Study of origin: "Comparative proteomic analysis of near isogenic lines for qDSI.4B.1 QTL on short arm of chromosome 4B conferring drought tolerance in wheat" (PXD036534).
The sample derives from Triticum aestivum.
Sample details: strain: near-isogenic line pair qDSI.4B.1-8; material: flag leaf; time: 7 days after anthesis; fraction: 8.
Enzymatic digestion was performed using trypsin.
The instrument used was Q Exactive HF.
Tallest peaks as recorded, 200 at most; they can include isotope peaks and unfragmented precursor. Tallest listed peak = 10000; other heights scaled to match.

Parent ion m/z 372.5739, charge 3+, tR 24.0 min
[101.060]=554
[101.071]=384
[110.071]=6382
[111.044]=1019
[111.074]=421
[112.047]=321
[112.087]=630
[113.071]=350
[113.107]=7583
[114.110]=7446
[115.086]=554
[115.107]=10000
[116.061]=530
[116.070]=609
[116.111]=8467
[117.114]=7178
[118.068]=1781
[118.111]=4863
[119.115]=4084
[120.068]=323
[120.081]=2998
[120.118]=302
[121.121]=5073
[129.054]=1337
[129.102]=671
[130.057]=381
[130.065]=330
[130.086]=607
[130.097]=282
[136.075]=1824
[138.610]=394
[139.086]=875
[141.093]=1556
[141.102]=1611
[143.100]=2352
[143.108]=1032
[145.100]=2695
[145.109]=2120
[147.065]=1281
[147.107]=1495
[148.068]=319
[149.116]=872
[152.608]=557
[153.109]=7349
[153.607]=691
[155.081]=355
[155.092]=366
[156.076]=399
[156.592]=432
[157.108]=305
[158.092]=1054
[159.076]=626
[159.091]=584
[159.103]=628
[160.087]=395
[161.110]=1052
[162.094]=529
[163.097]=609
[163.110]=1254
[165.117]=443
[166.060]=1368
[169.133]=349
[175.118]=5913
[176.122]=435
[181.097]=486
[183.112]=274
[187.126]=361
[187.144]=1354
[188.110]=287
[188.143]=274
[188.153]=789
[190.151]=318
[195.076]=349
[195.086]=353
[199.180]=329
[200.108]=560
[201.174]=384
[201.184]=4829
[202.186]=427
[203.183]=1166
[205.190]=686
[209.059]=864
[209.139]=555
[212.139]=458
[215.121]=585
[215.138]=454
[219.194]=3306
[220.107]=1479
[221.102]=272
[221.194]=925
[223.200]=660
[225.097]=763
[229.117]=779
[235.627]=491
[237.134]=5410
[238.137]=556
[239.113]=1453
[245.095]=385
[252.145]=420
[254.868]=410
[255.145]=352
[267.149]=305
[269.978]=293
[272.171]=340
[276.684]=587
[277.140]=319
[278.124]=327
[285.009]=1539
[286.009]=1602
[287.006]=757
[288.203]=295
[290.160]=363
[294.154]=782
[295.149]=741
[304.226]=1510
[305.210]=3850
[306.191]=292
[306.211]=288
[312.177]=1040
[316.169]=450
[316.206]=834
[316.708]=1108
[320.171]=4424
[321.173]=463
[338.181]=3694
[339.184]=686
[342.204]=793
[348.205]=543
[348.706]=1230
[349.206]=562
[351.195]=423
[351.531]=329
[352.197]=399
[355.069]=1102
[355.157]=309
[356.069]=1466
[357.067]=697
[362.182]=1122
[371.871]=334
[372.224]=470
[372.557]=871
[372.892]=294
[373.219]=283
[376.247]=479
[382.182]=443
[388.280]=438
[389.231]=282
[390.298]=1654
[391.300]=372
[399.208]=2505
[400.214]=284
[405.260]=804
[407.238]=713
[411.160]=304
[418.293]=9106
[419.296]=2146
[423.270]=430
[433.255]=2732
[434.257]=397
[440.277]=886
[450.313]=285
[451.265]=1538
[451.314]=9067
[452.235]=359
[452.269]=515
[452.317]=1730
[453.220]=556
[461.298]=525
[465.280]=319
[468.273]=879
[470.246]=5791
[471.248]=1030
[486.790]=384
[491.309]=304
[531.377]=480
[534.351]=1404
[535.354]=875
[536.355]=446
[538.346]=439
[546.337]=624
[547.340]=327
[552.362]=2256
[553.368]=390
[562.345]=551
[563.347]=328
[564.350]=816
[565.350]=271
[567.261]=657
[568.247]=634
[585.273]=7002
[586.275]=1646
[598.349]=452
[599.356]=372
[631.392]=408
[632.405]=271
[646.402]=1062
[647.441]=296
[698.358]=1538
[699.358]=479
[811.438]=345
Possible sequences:
* VHTILTK[iTRAQ8plex], probable, 95%
Mods: an iTRAQ 8-plex tag on K7; Calculated mass: 1114.7017 Da; Precursor error: -1.6 ppm; Intensity explained: 41%; Residues whose order the peaks leave open: V1-H2
Fragment assignments: reporter ion 115.107 | y1 451.314 | reporter ion 116.111 | reporter ion 113.107 | reporter ion 114.110 | reporter ion 117.114 | H immonium 110.071 | b2 237.134 | reporter ion 121.121 | reporter ion 118.111 | b3-H2O 320.171 | reporter ion 119.115 | whole tag 305.210 | b3 338.181 | b4-H2O 433.255 | y2 552.362 | y1 M+1 452.317 | b4 451.265 | y2-H2O 534.351 | y2-H2O M+1 535.354 | b5 564.350 | b3 M+1 339.184 | b5-H2O 546.337 | y2++ 276.684 | b2 M+1 238.137 | a2 209.139 | b4 M+1 452.269 | b3-H2O M+1 321.173 | a5 536.355 | a4 423.270 | H immonium M+1 111.074 | internal HTI 352.197 | b4-H2O M+1 434.257 | y2 M+1 553.368 | b5-H2O M+1 547.340 | internal HTIL 465.280 | reporter ion 120.118 | y3-H2O 647.441 | whole tag M+1 306.211 | b5 M+1 565.350